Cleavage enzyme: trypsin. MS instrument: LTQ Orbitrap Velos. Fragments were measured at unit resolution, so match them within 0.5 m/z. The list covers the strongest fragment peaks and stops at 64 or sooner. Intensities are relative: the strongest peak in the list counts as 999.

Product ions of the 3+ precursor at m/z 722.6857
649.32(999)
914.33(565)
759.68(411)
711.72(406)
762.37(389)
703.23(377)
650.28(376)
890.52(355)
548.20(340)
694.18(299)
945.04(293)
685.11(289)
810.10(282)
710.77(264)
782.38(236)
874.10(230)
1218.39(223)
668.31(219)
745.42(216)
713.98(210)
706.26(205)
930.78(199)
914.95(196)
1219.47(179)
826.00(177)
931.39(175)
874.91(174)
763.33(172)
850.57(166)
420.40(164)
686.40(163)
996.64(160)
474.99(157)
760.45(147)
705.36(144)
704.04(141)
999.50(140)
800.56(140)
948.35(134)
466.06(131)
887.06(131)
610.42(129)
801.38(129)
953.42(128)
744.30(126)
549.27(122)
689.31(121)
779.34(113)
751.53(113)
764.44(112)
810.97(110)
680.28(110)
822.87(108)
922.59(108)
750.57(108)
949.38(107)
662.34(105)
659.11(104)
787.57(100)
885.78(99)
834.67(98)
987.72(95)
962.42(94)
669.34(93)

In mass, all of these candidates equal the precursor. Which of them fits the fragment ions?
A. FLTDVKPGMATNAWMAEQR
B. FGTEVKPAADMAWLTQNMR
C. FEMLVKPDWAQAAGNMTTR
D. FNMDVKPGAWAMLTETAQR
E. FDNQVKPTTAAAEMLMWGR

FGTEVKPAADMAWLTQNMR, option B. Matched b and y ion counts: 4 for A, 15 for B, 6 for C, 7 for D and 9 for E.

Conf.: very high
Explained peaks: 548.20 y4 | 549.27 y4 iso1 | 649.32 y5 | 650.28 y5 iso1 | 662.34 b6 | 703.23 b13²⁺ | 759.68 b14²⁺ | 762.37 y6 | 763.33 y6 iso1 | 810.10 b15²⁺ | 874.10 b16²⁺ | 948.35 y7 | 996.64 b18²⁺